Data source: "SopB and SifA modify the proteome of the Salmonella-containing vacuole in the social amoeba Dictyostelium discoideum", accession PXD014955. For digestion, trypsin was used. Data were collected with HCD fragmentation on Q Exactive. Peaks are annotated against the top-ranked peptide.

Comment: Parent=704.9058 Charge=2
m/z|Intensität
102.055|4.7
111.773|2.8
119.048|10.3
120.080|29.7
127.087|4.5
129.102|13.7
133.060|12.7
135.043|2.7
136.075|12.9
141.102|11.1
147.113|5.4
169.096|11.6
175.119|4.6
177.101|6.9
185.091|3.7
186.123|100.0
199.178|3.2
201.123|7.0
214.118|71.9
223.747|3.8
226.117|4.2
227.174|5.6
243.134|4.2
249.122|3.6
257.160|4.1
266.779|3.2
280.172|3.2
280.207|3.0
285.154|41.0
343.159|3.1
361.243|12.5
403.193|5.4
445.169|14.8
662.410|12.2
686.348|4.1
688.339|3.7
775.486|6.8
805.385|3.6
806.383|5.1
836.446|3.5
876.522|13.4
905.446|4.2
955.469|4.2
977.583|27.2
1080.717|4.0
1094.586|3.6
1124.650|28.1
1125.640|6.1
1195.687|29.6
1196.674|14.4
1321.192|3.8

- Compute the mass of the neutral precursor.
  1407.797 Da, which is the difference m/z − 1.00728 multiplied by 2.

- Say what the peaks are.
  y1 +K 147.113; y3 +LT 361.243; y6 +STI 662.410; y7 +L 775.486; y9 +TT 977.583; y10 +F 1124.650; y11 +A 1195.687; b2 +NV 214.118; b3 +A 285.154; y1-H2O 129.102; a2 186.123; a3 257.160; internal-IL-CO 199.178; internal-LS 201.123; internal-IL 227.174; internal-FT 249.122; Imm-F 120.080

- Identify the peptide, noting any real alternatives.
  1) NVAFTTLSTILTK [99%]

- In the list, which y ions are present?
  y1, y3, y6, y7, y9, y10 and y11.

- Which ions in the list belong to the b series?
  b2 and b3.

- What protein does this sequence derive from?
  DOCK family protein (zizC, Q554I8, Dictyostelium discoideum), residues 1455 to 1467.

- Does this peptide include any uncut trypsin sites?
  No site was missed.